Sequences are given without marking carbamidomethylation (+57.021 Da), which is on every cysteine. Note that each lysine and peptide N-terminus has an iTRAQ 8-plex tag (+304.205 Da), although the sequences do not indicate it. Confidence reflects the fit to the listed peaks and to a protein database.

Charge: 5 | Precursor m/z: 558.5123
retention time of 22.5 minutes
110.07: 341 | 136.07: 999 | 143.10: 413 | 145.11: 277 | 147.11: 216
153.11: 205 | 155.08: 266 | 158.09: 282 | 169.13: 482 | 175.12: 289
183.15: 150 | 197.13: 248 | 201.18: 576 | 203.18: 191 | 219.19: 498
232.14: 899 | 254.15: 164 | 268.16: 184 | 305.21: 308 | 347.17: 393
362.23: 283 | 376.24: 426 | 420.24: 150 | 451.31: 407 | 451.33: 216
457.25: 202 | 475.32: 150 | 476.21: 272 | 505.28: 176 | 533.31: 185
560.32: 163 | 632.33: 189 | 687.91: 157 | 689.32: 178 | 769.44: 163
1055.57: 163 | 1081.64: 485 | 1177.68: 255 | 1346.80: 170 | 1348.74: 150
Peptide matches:
#1 AESGKPPVYPVGPLVNVEN(deam)GR (99%)
Formula: C111[13C]14H202N32[15N]2O37; Theoretical neutral mass: 2787.5381 Da; Explained intensity: 43%; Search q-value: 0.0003
Peak identities: 136.07 imm. Y, 158.09 y1-NH3+, 175.12 y1+, 232.14 y2+, 254.15 internal PVG, 268.16 internal GPL, 347.17 y3+, 376.24 b1+, 476.21 y4+, 505.28 b2+, 687.91 b8++, 689.32 y6+, 769.44 b9++, 1081.64 b5+

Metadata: Species sampled: Arachis hypogaea. Experimental condition: run type: fraction series; material: shell; extract: high-pH reversed-phase peptide fraction; itraq channels: mixed treatment conditions. Protein digestion was performed with trypsin. Recorded on TripleTOF 5600.